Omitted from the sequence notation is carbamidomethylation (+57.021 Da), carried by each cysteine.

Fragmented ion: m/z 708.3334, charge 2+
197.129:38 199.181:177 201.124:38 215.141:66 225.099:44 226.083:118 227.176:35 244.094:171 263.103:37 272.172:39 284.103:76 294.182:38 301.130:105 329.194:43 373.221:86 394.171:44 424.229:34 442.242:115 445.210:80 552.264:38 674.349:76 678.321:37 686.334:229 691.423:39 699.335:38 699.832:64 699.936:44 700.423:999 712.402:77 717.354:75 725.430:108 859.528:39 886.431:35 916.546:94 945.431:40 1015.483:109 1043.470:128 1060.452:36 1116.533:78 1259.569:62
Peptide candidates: {"LLEDYTEEEFK": 0.80}
Observed mass: 1414.652 Da
Fragment annotation: 199.181 [a2]; 227.176 [b2]; 294.182 [y2]; 552.264 [y4]; 699.335 [parent-H2O²⁺]; 699.832 [parent-NH3²⁺]; 717.354 [b6-H2O]; 945.431 [y7]; 1060.452 [y8]

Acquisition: Proteomics of empty E. coli prey bdelloplasts left after predation by a Bdellovibrio bacteriovorus mutant lacking the MIDAS adhesin gene bd0875. The aim was to show that predator proteins secreted during failed invasion remain in the dead prey. A single enriched sample was analysed. Sample details: organism: Escherichia coli prey with Bdellovibrio bacteriovorus predator; strain: B. bacteriovorus HD100 Δbd0875 on E. coli S17-1; material: empty bdelloplasts enriched by Percoll gradient; genotype: predator deletion of bd0875 (MIDAS adhesin). The digest was prepared with trypsin. Instrument: Q Exactive, HCD.